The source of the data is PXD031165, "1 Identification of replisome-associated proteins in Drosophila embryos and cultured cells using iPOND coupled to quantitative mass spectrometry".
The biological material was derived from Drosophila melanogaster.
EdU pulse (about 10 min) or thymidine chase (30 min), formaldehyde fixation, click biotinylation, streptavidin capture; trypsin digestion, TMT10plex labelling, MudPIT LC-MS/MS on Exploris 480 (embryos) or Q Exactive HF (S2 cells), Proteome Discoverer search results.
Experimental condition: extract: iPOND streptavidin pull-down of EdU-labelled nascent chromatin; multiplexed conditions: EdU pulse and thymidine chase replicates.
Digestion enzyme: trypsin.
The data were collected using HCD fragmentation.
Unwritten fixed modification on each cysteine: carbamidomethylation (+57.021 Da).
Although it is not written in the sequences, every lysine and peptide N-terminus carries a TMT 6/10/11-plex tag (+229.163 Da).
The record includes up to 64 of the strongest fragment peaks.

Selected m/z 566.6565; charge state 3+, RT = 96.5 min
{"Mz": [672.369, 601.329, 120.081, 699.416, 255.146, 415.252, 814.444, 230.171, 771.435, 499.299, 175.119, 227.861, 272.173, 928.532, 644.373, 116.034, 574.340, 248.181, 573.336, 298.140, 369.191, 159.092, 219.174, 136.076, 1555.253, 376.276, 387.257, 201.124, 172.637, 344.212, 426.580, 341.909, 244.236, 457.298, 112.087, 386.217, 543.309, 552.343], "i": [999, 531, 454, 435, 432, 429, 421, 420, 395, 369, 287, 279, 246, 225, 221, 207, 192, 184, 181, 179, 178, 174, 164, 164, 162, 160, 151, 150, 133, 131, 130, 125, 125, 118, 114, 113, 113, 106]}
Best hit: GGAWAVLDSLINPR
Match confidence: near certain
Calculated mass: 1696.9463 Da
Mass error: +0.8 ppm
Explained intensity: 66%
Bond coverage: 11 of 13
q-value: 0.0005
From protein: Acetyl-CoA carboxylase, isoform A (Acc, A1Z784)
Residues: 2221-2234
Species: Drosophila melanogaster
Measured neutral mass: 1696.948 Da
Order taken from the database: G1-G2, S9-L10
Annotated peaks: b5 at 672.369, b4 at 601.329, y6 at 699.416, y2-NH3 at 255.146, b3 at 415.252, y7 at 814.444, whole tag at 230.171, b6 at 771.435, y4 at 499.299, y1 at 175.119, y2 at 272.173, a5 at 644.373, a4 at 573.336, y3-NH3 at 369.191, W immonium at 159.092, a3 at 387.257, internal SL at 201.124, b2 at 344.212, R-NH3 immonium at 112.087, y3 at 386.217